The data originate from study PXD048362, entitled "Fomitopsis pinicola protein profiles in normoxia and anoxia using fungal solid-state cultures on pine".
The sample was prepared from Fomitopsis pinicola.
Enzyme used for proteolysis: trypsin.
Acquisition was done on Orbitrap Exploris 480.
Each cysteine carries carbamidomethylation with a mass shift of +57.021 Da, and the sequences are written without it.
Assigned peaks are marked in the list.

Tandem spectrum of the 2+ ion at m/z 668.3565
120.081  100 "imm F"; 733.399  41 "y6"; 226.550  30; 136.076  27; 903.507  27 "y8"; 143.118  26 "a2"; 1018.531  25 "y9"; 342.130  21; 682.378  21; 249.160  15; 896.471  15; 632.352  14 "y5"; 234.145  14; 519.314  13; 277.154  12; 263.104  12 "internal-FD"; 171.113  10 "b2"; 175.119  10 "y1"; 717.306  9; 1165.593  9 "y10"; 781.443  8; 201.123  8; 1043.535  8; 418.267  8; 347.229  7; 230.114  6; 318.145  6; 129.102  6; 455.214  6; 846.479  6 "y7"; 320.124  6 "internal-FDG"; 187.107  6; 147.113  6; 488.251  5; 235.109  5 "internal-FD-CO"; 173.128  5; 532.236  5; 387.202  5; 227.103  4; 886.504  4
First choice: GLFDGITGTWLR [very strong]
Calculated monoisotopic mass: 1334.6983 Da; Mass error: +0.1 ppm; Matched intensity: 51%; Bonds covered: 7 of 11; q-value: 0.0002; Precursor neutral mass: 1334.698 Da